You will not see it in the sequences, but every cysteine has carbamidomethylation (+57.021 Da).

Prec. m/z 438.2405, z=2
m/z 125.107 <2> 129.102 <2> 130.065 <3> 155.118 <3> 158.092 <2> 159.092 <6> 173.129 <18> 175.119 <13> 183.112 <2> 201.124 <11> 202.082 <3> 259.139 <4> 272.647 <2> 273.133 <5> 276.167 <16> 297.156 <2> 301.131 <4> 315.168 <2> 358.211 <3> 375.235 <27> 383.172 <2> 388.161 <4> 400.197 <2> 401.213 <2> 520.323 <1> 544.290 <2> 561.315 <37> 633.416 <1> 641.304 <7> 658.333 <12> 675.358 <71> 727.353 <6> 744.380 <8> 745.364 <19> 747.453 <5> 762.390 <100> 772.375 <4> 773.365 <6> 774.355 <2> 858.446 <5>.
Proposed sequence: LSNWVTR
Certainty: firm, 99%
PTMs: none
Error: +0.4 ppm
Share of listed intensity explained: 88%
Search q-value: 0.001
Species: Trichoplusia ni
Precursor neutral mass: 874.466 Da
Peaks accounted for:
762.39,y6
675.36,y5
561.32,y4
375.24,y3
745.36,y6-NH3
173.13,a2
276.17,y2
175.12,y1
658.33,y5-NH3
201.12,b2
744.38,y6-H2O
159.09,imm W
273.13,internal-NW-CO
301.13,internal-NW
259.14,y2-NH3
388.16,internal-SNW
202.08,internal-SN
358.21,y3-NH3
272.65,y4-NH3++
315.17,b3
544.29,y4-NH3
400.20,internal-NWV
183.11,b2-H2O
158.09,y1-NH3
297.16,b3-H2O

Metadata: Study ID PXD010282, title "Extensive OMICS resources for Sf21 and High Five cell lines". The study covers Spodoptera frugiperda and Trichoplusia ni. Sample details: strain: High Five; material: cells; extract: tryptic peptides, high pH reversed-phase prefractionated; method: MaxQuant Andromeda peak list, HCD FTMS. Digest: trypsin. The peak lists were processed by MaxQuant, which moves fragments of known charge to their 1+ m/z.